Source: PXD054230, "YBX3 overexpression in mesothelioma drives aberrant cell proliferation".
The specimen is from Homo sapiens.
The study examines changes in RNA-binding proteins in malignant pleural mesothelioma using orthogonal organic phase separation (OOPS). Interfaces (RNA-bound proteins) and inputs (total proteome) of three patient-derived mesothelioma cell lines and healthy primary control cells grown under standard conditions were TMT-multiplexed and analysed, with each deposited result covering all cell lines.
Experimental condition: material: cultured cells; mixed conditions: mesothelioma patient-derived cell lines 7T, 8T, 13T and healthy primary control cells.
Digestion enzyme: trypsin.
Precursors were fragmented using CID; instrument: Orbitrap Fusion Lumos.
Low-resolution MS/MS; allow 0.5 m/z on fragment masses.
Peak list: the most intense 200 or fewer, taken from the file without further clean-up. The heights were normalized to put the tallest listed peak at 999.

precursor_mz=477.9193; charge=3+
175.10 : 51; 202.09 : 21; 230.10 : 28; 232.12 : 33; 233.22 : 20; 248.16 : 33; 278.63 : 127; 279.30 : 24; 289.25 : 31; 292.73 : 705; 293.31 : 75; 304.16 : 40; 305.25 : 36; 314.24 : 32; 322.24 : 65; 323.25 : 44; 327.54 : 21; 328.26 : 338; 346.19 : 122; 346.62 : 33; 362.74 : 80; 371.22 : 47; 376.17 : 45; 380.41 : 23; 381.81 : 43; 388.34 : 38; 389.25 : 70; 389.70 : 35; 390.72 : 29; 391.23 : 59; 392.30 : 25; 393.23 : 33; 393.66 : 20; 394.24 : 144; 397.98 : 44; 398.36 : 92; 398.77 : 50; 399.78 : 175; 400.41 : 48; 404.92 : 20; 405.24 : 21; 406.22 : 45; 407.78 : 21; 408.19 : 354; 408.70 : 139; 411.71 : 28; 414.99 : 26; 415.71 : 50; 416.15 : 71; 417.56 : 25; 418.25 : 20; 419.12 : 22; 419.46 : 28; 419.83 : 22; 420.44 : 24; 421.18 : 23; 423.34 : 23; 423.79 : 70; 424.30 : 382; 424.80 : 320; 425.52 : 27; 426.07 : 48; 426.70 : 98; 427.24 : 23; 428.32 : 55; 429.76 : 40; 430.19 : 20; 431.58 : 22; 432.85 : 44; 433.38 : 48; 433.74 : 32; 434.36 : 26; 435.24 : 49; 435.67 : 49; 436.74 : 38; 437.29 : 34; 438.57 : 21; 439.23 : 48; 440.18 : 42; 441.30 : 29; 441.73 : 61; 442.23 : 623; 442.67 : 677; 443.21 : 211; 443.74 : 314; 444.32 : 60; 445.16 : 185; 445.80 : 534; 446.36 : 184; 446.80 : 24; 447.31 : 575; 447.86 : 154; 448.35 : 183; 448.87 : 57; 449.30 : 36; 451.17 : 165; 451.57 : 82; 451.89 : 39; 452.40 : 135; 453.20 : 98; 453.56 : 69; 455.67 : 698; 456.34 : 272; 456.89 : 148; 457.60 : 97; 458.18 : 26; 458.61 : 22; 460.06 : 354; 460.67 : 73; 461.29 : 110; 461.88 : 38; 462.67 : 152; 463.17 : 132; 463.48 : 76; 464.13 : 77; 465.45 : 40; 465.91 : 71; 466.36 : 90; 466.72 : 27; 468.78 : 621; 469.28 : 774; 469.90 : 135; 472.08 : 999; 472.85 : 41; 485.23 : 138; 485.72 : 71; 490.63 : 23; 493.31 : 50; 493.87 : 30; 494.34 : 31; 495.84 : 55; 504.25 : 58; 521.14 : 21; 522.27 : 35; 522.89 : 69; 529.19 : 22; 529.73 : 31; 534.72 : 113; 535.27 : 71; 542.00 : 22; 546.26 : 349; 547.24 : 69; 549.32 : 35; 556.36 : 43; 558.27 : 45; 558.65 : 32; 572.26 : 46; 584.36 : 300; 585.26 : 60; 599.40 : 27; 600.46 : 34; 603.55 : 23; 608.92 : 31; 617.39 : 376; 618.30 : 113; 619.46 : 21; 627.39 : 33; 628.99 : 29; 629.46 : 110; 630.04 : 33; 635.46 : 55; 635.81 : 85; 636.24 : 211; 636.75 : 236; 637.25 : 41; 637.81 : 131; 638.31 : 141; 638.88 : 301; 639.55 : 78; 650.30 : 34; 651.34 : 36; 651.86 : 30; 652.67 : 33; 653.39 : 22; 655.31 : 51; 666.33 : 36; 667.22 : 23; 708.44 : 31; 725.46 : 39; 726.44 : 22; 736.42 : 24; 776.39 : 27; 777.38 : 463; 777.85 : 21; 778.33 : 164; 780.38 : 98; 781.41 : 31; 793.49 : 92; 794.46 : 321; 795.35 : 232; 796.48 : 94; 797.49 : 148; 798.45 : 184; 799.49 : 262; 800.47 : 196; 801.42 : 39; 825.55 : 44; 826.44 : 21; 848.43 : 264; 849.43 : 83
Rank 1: [TMTpro]-AAHAC[Carbamidomethyl]ATVGNR
Match confidence: 0.99
Modifications: a TMTpro tag on the N-terminus and carbamidomethylation on C5; Molecular formula: C52[13C]7H99N19[15N]2O18S; Precursor error: -0.9 ppm; Matched intensity: 26%; Species: Homo sapiens; Measured neutral mass: 1430.736 Da; Residues the ladder does not order: A1-A2, G9-N10
Matched peaks:
mz,ion
175.10,y1
346.19,y3
445.16,y4
546.26,y5
617.39,y6
777.38,y7
848.43,y8
424.80,y8(2+)
447.31,b2
584.36,b3
292.73,b3(2+)
408.19,b5(2+)
629.46,b10(2+)
328.26,b4(2+) or y3-H2O
472.08,p-H2O(3+)
547.24,y5 iso1
585.26,b3 iso1
618.30,y6 iso1
849.43,y8 iso1